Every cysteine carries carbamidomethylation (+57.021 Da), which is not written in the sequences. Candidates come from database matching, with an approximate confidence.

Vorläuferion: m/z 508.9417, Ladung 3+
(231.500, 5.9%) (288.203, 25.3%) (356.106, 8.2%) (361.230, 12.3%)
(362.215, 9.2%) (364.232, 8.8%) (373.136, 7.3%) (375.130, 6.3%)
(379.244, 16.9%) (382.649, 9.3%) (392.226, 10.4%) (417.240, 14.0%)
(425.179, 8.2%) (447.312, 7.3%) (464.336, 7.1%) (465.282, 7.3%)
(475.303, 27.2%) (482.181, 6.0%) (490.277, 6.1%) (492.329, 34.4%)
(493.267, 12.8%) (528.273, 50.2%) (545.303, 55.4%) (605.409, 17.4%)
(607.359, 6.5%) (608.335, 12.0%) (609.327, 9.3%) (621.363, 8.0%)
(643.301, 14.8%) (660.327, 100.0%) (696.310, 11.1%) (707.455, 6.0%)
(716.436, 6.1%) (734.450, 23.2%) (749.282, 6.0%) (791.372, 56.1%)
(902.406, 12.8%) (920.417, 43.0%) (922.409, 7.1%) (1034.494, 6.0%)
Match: KLHILEMDQEIR
How sure: 99%
Also possible: nothing close
Chemical formula: C66H113N19O20S | Theoretical neutral mass: 1523.8130 Da | Precursor error: -6.4 ppm | Matched intensity: 78% | Backbone bonds with an ion: 8 of 11 | Precursor neutral mass: 1523.803 Da
Fragment assignments:
| m/z | ion |
|---|---|
| 288.20 | y2+ |
| 361.23 | b3-H2O+ |
| 362.22 | b3-NH3+ |
| 364.23 | int(LHI) |
| 373.14 | int(DQE) |
| 375.13 | int(MDQ) |
| 379.24 | b3+ |
| 417.24 | y3+ |
| 464.34 | a4+ |
| 475.30 | b4-NH3+ |
| 492.33 | b4+ |
| 528.27 | y4-NH3+ |
| 545.30 | y4+ |
| 605.41 | b5+ |
| 643.30 | y5-NH3+ |
| 660.33 | y5+ |
| 716.44 | b6-H2O+ |
| 734.45 | b6+ |
| 791.37 | y6+ |
| 902.41 | y7-H2O+ |
| 920.42 | y7+ |

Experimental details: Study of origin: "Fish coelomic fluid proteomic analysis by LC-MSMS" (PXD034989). Digestion was done with trypsin. These spectra were measured on timsTOF Pro.